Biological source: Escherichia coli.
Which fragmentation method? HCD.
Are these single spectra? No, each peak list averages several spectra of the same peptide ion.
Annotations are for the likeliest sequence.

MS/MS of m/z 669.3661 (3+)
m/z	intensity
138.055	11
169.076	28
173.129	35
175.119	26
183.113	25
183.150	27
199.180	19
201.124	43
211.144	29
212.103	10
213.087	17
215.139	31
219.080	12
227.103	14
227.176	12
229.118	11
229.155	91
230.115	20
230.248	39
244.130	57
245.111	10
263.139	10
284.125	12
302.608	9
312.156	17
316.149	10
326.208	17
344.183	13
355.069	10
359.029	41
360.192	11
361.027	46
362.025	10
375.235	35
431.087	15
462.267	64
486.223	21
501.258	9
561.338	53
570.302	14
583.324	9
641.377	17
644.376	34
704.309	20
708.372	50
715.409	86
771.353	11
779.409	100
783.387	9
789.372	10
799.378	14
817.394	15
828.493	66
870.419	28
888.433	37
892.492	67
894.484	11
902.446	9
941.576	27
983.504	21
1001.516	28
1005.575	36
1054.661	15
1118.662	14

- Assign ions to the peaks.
  y1 +R at 175.119; y3 +SL at 375.235; y4 +S at 462.267; y5 +V at 561.338; y6 +M[+15.9949] at 708.372; y7 +A at 779.409; y8 +L at 892.492; y9 +L at 1005.575; y10 +L at 1118.662; b2 +VT at 201.124; b7 at 704.309; b8 +L at 817.394; b9 +A at 888.433; b10 +L at 1001.516; y6-CH4SO at 644.376; y7-CH4SO at 715.409; y8-CH4SO at 828.493; y9-CH4SO at 941.576; y10-CH4SO at 1054.661; y17-H2O++ at 894.484; b2-H2O at 183.113; b3-H2O at 312.156; b8-H2O at 799.378; b9-H2O at 870.419; b10-H2O at 983.504; a2 at 173.129; int. LL-CO at 199.180; int. AM[+15.9949] at 219.080; int. LL at 227.176; int. DL at 229.118

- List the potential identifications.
  VTETSADLALLLAM[+15.9949]VSSLR
Certainty: 99%

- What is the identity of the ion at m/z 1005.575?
  Ion y9 is the peak at m/z 1005.575: the last 9 residues (LLAMVSSLR), charge 1+.